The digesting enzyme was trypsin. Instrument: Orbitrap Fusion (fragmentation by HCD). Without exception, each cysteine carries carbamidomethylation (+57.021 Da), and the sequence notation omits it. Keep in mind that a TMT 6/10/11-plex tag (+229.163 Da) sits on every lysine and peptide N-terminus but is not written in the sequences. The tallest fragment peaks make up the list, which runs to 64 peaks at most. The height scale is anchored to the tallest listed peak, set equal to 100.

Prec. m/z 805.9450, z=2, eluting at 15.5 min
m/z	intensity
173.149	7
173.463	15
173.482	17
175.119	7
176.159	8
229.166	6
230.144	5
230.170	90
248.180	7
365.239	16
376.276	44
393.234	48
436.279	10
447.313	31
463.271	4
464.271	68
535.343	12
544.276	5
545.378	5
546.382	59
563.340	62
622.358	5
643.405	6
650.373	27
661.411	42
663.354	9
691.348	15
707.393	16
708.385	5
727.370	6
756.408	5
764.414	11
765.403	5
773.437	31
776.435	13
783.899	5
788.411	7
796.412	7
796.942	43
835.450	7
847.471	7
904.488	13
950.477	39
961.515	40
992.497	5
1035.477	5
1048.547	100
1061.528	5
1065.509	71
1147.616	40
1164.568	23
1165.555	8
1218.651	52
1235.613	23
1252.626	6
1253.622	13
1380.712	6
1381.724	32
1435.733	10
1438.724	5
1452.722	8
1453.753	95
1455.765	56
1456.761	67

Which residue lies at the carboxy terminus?
Residue: lysine (K).

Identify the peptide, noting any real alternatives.
YAVSGGADDVAK
Chance of being right: 99%

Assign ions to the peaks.
1048.55 (y9); 230.17 (tag ion); 1065.51 (b9); 464.27 (b2); 563.34 (b3); 546.38 (y3); 1218.65 (y11); 393.23 (b1); 376.28 (y1); 796.94 (parent-H2O++); 661.41 (y4); 1147.62 (y10); 961.52 (y8); 950.48 (b8); 447.31 (y2); 650.37 (b4); 1164.57 (b10); 1235.61 (b11); 365.24 (a1); 707.39 (b5); 776.44 (y5); 904.49 (y7); 535.34 (a3); 764.41 (b6); 436.28 (a2); 835.45 (b7); 847.47 (y6)

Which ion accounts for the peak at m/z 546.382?
Peak m/z 546.382 -> y3: the last 3 residues (VAK), charge 1+.

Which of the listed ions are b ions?
b1, b2, b3, b4, b5, b6, b7, b8, b9, b10 and b11.

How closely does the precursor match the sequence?
The m/z calculates to 805.9431, so the error is +2.3 ppm.